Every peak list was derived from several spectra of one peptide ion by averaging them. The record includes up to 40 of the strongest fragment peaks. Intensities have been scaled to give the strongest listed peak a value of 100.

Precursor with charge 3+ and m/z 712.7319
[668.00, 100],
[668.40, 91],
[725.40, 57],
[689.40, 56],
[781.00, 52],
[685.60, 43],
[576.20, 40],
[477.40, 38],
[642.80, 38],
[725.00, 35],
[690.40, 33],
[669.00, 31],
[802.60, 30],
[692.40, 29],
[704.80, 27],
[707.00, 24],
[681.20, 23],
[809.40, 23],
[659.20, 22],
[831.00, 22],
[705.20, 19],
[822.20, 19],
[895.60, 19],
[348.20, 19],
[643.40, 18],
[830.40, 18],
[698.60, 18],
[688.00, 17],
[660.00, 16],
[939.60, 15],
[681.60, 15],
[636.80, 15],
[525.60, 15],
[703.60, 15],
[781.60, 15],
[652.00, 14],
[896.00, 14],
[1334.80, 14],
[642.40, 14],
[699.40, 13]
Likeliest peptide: E(-18.01)VHEVLLPGLQTLHDALAAK (prob. 90%)
Molecular formula: C97H158N26O28 | Calculated mass: 2135.1739 Da | Organism: Danio rerio | Stretches of unproven order: E1-V2, P8-Q11, T12-L13, H14-K20
Peak assignments: 725.40 -> y7 | 939.60 -> y9 | 1334.80 -> y13 | 668.00 -> y13++ | 781.00 -> y15++ | 830.40 -> y16++ | 642.80 -> y18+++ | 348.20 -> b3 | 477.40 -> b4 | 576.20 -> b5 | 689.40 -> b6 | 802.60 -> b7

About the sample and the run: The analysed material came from Danio rerio. Note that fragmentation was by CID. Expect fragment mass errors of up to 0.5 m/z.